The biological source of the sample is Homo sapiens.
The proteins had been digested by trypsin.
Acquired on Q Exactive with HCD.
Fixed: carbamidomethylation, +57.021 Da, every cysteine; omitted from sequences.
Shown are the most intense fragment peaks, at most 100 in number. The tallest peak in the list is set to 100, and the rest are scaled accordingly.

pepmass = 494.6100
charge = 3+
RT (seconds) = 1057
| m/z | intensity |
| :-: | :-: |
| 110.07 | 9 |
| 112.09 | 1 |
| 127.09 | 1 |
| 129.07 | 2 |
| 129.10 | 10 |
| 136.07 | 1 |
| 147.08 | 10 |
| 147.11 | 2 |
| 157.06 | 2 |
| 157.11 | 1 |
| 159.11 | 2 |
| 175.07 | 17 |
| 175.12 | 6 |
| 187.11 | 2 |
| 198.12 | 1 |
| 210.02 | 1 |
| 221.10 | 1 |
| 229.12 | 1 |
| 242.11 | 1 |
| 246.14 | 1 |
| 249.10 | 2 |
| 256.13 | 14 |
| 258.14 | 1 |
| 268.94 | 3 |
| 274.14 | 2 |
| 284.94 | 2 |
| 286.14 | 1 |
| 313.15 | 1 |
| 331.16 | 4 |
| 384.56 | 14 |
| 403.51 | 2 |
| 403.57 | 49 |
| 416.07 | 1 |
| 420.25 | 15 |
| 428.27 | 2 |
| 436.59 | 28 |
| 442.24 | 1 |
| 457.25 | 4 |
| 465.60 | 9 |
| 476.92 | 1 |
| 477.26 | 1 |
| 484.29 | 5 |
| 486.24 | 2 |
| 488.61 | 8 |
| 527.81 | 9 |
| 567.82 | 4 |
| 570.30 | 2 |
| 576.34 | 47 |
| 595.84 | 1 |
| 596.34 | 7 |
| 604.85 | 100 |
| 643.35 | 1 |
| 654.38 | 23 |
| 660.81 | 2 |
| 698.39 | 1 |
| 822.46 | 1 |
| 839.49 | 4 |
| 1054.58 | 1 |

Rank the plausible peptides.
SSVGPSKPVSQPRR
Reliability: 99%

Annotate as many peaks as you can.
- imm(R-NH3), 112.09
- a2, 147.08
- b2-H2O, 157.06
- y1-H2O, 157.11
- int(SV-CO), 159.11
- b2, 175.07
- y1, 175.12
- int(SV), 187.11
- int(GPS), 242.11
- a3, 246.14
- b3-H2O, 256.13
- b3, 274.14
- b4-H2O, 313.15
- b4, 331.16
- y11^3, 403.57
- y7^2, 420.25
- y3, 428.27
- y12^3, 436.59
- y13^3, 465.60
- y8^2, 484.29
- parent-H2O^3, 488.61
- y9^2, 527.81
- y10-NH3^2, 567.82
- y10^2, 576.34
- y11-H2O^2, 595.84
- y11-NH3^2, 596.34
- y11^2, 604.85
- y12^2, 654.38
- y7-NH3, 822.46
- y7, 839.49